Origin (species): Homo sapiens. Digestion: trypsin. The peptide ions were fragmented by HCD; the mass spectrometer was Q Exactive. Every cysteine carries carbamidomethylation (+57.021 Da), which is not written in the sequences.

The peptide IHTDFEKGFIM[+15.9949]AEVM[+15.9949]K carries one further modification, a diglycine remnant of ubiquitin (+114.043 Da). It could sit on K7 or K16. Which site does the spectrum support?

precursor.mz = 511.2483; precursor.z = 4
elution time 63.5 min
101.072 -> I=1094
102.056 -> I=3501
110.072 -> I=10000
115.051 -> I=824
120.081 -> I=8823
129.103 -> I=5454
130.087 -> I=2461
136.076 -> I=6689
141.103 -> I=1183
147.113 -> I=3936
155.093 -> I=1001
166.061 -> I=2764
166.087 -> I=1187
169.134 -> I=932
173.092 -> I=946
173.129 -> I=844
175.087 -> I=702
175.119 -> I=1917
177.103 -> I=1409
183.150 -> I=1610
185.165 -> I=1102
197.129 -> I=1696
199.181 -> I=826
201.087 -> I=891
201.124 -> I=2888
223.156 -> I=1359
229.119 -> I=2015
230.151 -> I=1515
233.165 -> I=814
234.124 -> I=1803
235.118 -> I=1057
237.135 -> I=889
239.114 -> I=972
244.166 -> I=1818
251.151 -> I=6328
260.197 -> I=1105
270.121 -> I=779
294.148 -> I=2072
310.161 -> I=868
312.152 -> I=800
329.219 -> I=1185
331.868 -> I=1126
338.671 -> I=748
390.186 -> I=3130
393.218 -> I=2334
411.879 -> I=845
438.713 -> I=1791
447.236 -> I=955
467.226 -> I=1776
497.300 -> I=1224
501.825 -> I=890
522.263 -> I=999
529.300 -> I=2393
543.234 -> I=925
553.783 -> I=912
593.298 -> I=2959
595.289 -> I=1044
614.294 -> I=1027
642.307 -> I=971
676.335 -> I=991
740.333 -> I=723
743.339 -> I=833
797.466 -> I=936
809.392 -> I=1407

Ion(s) y1 at 147.113, y3 at 393.218 and y5 at 593.298: match for K7, no match for K16. The peptide is IHTDFEK[+114.0429]GFIM[+15.9949]AEVM[+15.9949]K, with the modification on K7.

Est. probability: 99%
Fragment ions:
* 147.113 = y1
* 294.148 = y2
* 393.218 = y3
* 522.263 = y4
* 593.298 = y5
* 740.333 = y6
* 251.151 = b2
* 467.226 = b4
* 614.294 = b5
* 743.339 = b6
* 595.289 = b9 2+
* 129.103 = y1-H2O
* 130.087 = y1-NH3
* 230.151 = y2-CH4SO
* 329.219 = y3-CH4SO
* 529.300 = y5-CH4SO
* 676.335 = y6-CH4SO
* 223.156 = a2
* 447.236 = int. K[+114.0429]GF
* 102.056 = immonium E
* 110.072 = immonium H
* 120.081 = immonium F